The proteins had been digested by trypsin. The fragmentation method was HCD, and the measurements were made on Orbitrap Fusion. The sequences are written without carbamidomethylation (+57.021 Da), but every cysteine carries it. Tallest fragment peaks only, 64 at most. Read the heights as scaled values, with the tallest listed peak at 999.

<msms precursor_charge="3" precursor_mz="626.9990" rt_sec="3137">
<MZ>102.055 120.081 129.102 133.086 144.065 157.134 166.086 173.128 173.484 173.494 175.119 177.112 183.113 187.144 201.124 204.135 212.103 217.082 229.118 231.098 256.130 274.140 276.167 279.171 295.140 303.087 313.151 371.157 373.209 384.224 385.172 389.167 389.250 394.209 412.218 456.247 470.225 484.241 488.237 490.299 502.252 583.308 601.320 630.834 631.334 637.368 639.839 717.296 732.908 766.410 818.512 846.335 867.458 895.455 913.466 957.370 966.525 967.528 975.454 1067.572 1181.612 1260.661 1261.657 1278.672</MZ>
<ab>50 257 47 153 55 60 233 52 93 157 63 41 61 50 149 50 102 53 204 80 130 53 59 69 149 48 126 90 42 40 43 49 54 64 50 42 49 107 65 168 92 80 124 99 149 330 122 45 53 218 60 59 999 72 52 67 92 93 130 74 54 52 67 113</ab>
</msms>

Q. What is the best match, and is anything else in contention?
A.
  LDSSVVPNTVTEFTITR, 0.99

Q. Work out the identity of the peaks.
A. imm(E) (102.055); imm(F) (120.081); y1 (175.119); a2 (201.124); int. PN (212.103); b2 (229.118); int. TE (231.098); int. SSV-18 (256.130); int. SSV (274.140); y2 (276.167); int. PNT-18 (295.140); int. PNT (313.151); int. SSVV (373.209); b4-18 (385.172); int. DSSV (389.167); y3 (389.250); int. VPNT (412.218); b5-18 (484.241); y4 (490.299); b5 (502.252); b6-18 (583.308); b6 (601.320); y11-18^2 (630.834); y11-18^2 iso1 (631.334); y5 (637.368); y11^2 (639.839); y6 (766.410); y7 (867.458); b9-18 (895.455); b9 (913.466); y8 (966.525); y8 iso1 (967.528); y9 (1067.572); y10 (1181.612); y11-18 (1260.661); y11-18 iso1 (1261.657); y11 (1278.672)

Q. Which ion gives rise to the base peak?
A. Ion: y7. m/z: 867.458. Corresponds to the last 7 residues (TEFTITR), charge 1+.

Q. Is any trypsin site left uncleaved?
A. No missed sites.

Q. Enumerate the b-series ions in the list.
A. b2, b5, b6 and b9.

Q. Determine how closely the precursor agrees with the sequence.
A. m/z (calc) = 626.9984; error = +0.9 ppm.